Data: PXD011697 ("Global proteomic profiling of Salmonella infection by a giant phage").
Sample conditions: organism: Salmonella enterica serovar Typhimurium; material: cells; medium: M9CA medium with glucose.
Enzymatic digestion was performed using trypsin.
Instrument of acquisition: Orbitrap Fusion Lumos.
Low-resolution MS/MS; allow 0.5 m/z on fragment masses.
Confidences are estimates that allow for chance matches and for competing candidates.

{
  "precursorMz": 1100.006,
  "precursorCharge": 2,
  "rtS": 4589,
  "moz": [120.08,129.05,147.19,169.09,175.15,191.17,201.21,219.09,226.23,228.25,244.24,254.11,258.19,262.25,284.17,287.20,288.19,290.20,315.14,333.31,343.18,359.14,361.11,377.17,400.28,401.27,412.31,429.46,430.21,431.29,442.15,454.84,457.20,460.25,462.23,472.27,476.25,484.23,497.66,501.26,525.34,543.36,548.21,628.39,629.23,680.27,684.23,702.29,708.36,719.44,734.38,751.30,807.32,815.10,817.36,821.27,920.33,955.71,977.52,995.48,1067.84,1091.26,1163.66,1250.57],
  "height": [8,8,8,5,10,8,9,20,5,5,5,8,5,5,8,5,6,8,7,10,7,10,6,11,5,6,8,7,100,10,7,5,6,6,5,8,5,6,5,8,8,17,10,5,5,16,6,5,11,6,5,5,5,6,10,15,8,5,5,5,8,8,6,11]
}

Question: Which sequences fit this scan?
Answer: AFASLNDMVSWC(+57.02)HHLPGEK (near certain)

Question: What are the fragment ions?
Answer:
* 147.19 = y1
* 333.31 = y3
* 430.21 = y4
* 543.36 = y5
* 680.27 = y6
* 817.36 = y7
* 977.52 = y8
* 1163.66 = y9
* 1250.57 = y10
* 219.09 = b2
* 290.20 = b3
* 377.17 = b4
* 719.44 = b7
* 129.05 = y1-H2O
* 258.19 = y2-H2O
* 315.14 = y3-H2O
* 412.31 = y4-H2O
* 525.34 = y5-H2O
* 201.21 = b2-H2O
* 359.14 = b4-H2O
* 472.27 = b5-H2O
* 702.29 = b7-NH3
* 191.17 = a2
* 262.25 = a3
* 462.23 = a5
* 120.08 = F immonium
* 431.29 = y4 M+1

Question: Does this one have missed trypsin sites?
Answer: None.

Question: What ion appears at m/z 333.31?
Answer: m/z 333.31 corresponds to y3, i.e. the last 3 residues (GEK), charge 1+.